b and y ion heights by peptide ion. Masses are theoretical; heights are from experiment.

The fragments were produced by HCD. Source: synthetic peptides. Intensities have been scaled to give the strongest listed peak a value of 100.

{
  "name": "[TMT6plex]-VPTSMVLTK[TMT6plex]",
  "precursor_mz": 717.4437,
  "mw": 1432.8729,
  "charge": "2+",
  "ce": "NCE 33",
  "peaks": [[329.239, 82, "b1"], [376.276, 12, "y1"], [426.291, 1, "b2"], [477.323, 15, "y2"], [527.339, 2, "b3"], [553.328, 5, "y8++"], [590.407, 17, "y3"], [614.371, 2, "b4"], [689.476, 9, "y4"], [745.412, 5, "b5"], [820.516, 5, "y5"], [844.480, 6, "b6"], [907.548, 7, "y6"], [957.564, 5, "b7"], [1008.596, 4, "y7"], [1058.612, 3, "b8"], [1105.649, 100, "y8"]]
}

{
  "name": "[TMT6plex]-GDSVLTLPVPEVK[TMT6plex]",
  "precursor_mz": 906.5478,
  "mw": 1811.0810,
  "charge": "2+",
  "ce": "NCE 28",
  "peaks": [[376.276, 27, "y1"], [402.219, 27, "b2"], [475.344, 17, "y2"], [489.251, 7, "b3"], [588.319, 23, "b4"], [701.440, 86, "y4"], [800.508, 4, "y5"], [802.451, 34, "b6"], [915.535, 100, "b7"], [1010.645, 18, "y7"], [1012.588, 4, "b8"], [1111.656, 46, "b9"], [1224.776, 12, "y9"], [1337.751, 6, "b11"], [1410.877, 9, "y11"], [1436.820, 4, "b12"]]
}

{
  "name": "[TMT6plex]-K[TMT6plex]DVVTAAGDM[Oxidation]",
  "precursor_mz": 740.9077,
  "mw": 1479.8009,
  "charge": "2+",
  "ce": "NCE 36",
  "peaks": [[166.053, 40, "y1"], [281.080, 25, "y2"], [338.102, 16, "y3"], [409.139, 14, "y4"], [480.176, 2, "y5"], [501.323, 61, "b5++"], [536.842, 82, "b6++"], [572.361, 63, "b7++"], [581.224, 2, "y6"], [587.428, 8, "b1"], [600.871, 28, "b8++"], [658.385, 100, "b9++"], [702.455, 24, "b2"], [801.523, 18, "b3"], [900.592, 20, "b4"], [1001.640, 12, "b5"], [1072.677, 16, "b6"], [1143.714, 10, "b7"], [1200.735, 5, "b8"], [1315.762, 6, "b9"]]
}

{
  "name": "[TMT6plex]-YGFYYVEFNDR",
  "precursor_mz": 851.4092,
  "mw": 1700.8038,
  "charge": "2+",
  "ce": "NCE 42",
  "peaks": [[175.119, 100, "y1"], [290.146, 10, "y2"], [393.234, 26, "b1"], [404.189, 7, "y3"], [450.255, 35, "b2"], [551.257, 29, "y4"], [597.323, 54, "b3"], [680.300, 6, "y5"], [760.387, 50, "b4"], [779.368, 7, "y6"], [923.450, 30, "b5"], [942.432, 6, "y7"], [1022.518, 7, "b6"], [1105.495, 3, "y8"], [1151.561, 6, "b7"], [1309.585, 7, "y10"]]
}

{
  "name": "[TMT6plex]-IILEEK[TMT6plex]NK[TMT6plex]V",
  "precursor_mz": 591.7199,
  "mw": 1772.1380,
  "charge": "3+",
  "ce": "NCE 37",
  "peaks": [[343.254, 100, "b1"], [456.338, 50, "b2"], [473.826, 50, "y4++"], [475.344, 17, "y2"], [538.347, 33, "y5++"], [569.422, 33, "b3"], [589.387, 33, "y3"], [592.886, 17, "b6++"], [602.869, 33, "y6++"], [659.411, 50, "y7++"], [698.465, 17, "b4"], [715.953, 100, "y8++"]]
}

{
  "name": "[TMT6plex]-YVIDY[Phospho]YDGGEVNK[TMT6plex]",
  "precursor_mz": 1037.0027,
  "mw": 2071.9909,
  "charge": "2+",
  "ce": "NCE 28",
  "peaks": [[376.276, 31, "y1"], [393.234, 42, "b1"], [490.319, 27, "y2"], [492.302, 63, "b2"], [589.387, 16, "y3"], [605.386, 36, "b3"], [718.430, 5, "y4"], [720.413, 71, "b4"], [775.451, 5, "y5"], [832.473, 100, "y6"], [947.500, 13, "y7"], [963.443, 15, "b5"], [1110.563, 11, "y8"], [1126.506, 9, "b6"], [1241.533, 66, "b7"], [1298.554, 4, "b8"], [1353.593, 36, "y9"], [1355.576, 2, "b9"], [1468.620, 21, "y10"], [1484.618, 8, "b10"], [1581.703, 21, "y11"], [1583.687, 11, "b11"], [1680.772, 10, "y12"], [1697.730, 7, "b12"]]
}

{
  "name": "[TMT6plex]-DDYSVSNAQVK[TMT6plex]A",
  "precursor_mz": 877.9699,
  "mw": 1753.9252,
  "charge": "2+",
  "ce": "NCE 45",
  "peaks": [[345.197, 41, "b1"], [447.313, 24, "y2"], [460.224, 100, "b2"], [546.381, 7, "y3"], [623.287, 26, "b3"], [674.440, 5, "y4"], [710.319, 42, "b4"], [745.477, 4, "y5"], [809.388, 12, "b5"], [896.420, 8, "b6"], [946.552, 2, "y7"], [1010.463, 12, "b7"], [1081.500, 7, "b8"], [1209.558, 4, "b9"]]
}

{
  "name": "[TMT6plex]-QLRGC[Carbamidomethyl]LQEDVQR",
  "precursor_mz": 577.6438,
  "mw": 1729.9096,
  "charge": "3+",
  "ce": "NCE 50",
  "peaks": [[175.119, 100, "y1"], [303.178, 14, "y2"], [314.211, 7, "b3++"], [342.721, 6, "b4++"], [358.229, 74, "b1"], [402.246, 54, "y3"], [422.737, 15, "b5++"], [471.313, 27, "b2"], [479.279, 6, "b6++"], [517.273, 12, "y4"], [543.308, 11, "b7++"], [607.829, 5, "b8++"], [627.414, 1, "b3"], [646.315, 8, "y5"], [665.343, 8, "b9++"], [684.435, 6, "b4"], [687.351, 2, "y11++"], [887.458, 3, "y7"], [957.550, 2, "b6"], [1047.489, 1, "y8"], [1104.510, 5, "y9"], [1329.678, 1, "b9"]]
}

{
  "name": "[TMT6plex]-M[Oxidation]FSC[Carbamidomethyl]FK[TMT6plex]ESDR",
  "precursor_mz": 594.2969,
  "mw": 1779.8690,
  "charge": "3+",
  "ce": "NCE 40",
  "peaks": [[175.119, 100, "y1"], [290.146, 5, "y2"], [377.178, 22, "y3"], [432.243, 1, "y5++"], [505.777, 10, "y6++"], [524.274, 3, "b2"], [585.792, 10, "y7++"], [611.306, 2, "b3"], [629.308, 10, "y8++"], [702.856, 26, "b7++"], [803.886, 1, "b9++"], [863.478, 2, "y5"], [1010.547, 1, "y6"], [1170.578, 2, "y7"], [1257.609, 4, "y8"]]
}

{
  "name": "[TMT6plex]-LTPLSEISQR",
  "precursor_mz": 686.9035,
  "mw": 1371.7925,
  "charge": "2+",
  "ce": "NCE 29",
  "peaks": [[175.119, 42, "y1"], [303.178, 4, "y2"], [343.254, 78, "b1"], [444.302, 93, "b2"], [503.294, 49, "y4"], [632.336, 5, "y5"], [654.439, 12, "b4"], [719.368, 12, "y6"], [741.471, 5, "b5"], [870.513, 55, "b6"], [929.505, 100, "y8"], [983.597, 17, "b7"], [1030.553, 66, "y9"], [1070.630, 6, "b8"], [1198.688, 12, "b9"]]
}

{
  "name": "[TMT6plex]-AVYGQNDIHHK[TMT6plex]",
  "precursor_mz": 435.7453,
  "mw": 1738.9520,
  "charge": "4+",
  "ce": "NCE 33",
  "peaks": [[257.171, 8, "y2++"], [301.207, 29, "b1"], [325.700, 22, "y3++"], [376.276, 26, "y1"], [382.242, 9, "y4++"], [400.276, 100, "b2"], [439.756, 10, "y5++"], [496.777, 29, "y6++"], [513.335, 35, "y2"], [560.807, 5, "y7++"], [563.339, 22, "b3"], [589.317, 27, "y8++"], [620.361, 11, "b4"], [650.394, 10, "y3"]]
}

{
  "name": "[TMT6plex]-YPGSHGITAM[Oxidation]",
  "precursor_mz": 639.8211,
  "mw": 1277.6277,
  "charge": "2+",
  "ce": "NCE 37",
  "peaks": [[166.053, 17, "y1"], [237.090, 7, "y2"], [338.138, 3, "y3"], [386.203, 43, "b5++"], [393.234, 18, "b1"], [414.714, 100, "b6++"], [471.256, 9, "b7++"], [490.286, 1, "b2"], [521.780, 4, "b8++"], [547.308, 8, "b3"], [557.298, 4, "b9++"], [634.340, 42, "b4"], [771.399, 8, "b5"], [828.420, 13, "b6"], [886.409, 1, "y9"], [941.504, 3, "b7"]]
}

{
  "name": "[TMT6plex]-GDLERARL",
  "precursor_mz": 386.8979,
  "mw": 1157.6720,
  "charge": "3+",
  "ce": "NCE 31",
  "peaks": [[132.102, 2, "y1"], [258.174, 8, "y4++"], [287.192, 5, "b1"], [288.203, 2, "y2"], [322.696, 48, "y5++"], [359.240, 12, "y3"], [379.238, 42, "y6++"], [400.727, 5, "b5++"], [402.219, 100, "b2"], [515.303, 27, "b3"], [644.345, 8, "b4"]]
}

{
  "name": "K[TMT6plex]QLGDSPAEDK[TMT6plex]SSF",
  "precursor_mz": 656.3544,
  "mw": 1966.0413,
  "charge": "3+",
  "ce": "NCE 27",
  "peaks": [[166.086, 24, "y1"], [253.118, 13, "y2"], [328.718, 8, "b4++"], [386.232, 8, "b5++"], [429.748, 29, "b6++"], [471.243, 8, "y6++"], [478.274, 11, "b7++"], [486.324, 53, "b2"], [513.793, 11, "b8++"], [555.287, 100, "y8++"], [578.314, 11, "b9++"], [598.803, 18, "y9++"], [599.408, 21, "b3"], [697.408, 21, "y4"], [771.456, 37, "b5"], [812.435, 37, "y5"], [814.456, 26, "b11++"], [858.488, 87, "b6"], [941.478, 26, "y6"], [1012.515, 21, "y7"], [1109.568, 39, "y8"], [1368.648, 8, "y11"]]
}